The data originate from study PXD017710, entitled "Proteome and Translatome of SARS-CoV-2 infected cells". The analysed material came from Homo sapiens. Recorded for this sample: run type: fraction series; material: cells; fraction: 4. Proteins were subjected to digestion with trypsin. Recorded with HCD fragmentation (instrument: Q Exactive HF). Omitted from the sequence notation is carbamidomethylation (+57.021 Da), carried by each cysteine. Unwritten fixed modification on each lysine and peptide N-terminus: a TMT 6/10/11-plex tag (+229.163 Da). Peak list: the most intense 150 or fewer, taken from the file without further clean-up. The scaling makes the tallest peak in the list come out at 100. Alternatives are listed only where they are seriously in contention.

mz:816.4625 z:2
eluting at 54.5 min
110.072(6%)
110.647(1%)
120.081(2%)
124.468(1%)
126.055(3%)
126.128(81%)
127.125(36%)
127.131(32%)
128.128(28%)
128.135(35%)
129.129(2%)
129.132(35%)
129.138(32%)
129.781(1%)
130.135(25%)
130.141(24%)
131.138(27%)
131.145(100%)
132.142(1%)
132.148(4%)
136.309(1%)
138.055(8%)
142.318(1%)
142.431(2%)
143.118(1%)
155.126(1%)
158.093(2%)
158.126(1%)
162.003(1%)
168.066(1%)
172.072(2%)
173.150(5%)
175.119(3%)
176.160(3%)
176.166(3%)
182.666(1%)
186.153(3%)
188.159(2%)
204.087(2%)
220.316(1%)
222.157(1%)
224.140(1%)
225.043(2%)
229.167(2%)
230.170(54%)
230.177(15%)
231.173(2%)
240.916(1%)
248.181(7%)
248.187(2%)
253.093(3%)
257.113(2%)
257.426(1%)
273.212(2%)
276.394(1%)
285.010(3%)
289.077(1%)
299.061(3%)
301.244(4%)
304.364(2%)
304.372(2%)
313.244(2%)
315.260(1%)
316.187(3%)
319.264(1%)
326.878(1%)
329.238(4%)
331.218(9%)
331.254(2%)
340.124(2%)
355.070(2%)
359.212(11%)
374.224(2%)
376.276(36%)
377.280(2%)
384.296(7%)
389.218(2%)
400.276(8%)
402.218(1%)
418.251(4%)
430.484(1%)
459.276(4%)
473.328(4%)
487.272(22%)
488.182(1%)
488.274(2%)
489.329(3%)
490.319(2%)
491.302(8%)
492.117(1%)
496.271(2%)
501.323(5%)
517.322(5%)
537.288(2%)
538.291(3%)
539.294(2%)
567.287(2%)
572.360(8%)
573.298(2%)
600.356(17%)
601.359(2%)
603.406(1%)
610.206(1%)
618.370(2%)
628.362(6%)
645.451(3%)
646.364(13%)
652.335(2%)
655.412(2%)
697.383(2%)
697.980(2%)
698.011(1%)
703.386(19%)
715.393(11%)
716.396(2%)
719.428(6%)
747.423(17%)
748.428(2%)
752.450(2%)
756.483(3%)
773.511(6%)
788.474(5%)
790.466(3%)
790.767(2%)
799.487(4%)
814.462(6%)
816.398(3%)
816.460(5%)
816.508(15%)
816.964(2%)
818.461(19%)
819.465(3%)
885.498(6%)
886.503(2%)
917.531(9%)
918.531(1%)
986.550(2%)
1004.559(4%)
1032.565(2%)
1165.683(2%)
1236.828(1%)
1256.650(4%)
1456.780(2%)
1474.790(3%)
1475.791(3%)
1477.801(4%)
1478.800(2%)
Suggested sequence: EQLFAVSHDK (firm, 99%)
Modified residues: only the fixed ones
Mass error: +1.2 ppm
Bonds covered: 9 of 9
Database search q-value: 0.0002
Protein match: Presequence protease, mitochondrial (PITRM1, Q5JRX3)
Organism: Homo sapiens
Order taken from the database: none
Assigned peaks:
ion	m/z
tag reporter	131.145
tag reporter	126.128
cleaved tag	230.170
tag reporter	127.125
y1	376.276
tag reporter	129.132
tag reporter	128.135
tag reporter	127.131
tag reporter	129.138
tag reporter	128.128
tag reporter	131.138
tag reporter	130.135
tag reporter	130.141
b2	487.272
b5	818.461
b3	600.356
b4	747.423
b1	359.212
y4	715.393
b6	917.531
a1	331.218
a3	572.360
y2	491.302
y3	628.362
imm H	110.072
y6	885.498
y5	814.462
a4	719.428
precursor 2+	816.460
b7	1004.559
tag reporter isotope	132.148
b9	1256.650
a2	459.276
b5 isotope	819.465
int. HD	253.093
a5	790.466
y7	1032.565
y1 isotope	377.280
int. QLF	389.218
b3 isotope	601.359
b4 isotope	748.428
imm F	120.081
y4-H2O	697.383
int. SHD	340.124
tag reporter	129.129
cleaved tag isotope	231.173
b7-H2O	986.550
y4 isotope	716.396
b2 isotope	488.274
precursor 2+ isotope	816.964
y6 isotope	886.503
b6 isotope	918.531
tag reporter isotope	132.142